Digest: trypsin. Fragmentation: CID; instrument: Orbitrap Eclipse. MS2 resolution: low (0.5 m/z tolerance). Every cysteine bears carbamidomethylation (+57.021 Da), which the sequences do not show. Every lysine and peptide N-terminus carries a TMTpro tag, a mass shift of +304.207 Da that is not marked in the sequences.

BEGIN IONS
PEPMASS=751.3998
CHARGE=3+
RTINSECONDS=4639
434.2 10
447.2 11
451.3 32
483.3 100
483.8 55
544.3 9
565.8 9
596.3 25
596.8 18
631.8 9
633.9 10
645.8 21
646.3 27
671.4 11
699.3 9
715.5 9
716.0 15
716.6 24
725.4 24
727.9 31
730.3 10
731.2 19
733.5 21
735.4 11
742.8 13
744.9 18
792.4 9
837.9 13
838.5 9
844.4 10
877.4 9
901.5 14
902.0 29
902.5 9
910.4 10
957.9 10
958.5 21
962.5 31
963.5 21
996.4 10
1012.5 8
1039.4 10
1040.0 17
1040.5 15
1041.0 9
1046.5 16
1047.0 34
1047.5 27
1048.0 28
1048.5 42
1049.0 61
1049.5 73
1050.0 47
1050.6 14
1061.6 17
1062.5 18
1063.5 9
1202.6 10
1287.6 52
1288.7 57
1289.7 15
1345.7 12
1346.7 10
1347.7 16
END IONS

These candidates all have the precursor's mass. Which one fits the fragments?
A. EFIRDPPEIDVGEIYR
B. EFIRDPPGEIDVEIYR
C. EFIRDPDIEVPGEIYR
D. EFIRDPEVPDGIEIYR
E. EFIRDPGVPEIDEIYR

Selected: D, EFIRDPEVPDGIEIYR. In terms of matched b and y ions, the counts are 10 for A, 11 for B, 11 for C, 13 for D and 9 for E.

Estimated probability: 0.99
Peak annotations: b5²⁺ = 483.3, y11 = 1287.6, y3 = 451.3, y8 = 962.5, b8²⁺ = 646.3, y6-NH3 = 733.5, b14²⁺ = 958.5, y8 13C = 963.5, b6 = 1062.5, y9 = 1061.6, b15²⁺ = 1040.0, b1 = 434.2, y15²⁺ = 910.4, b6 13C = 1063.5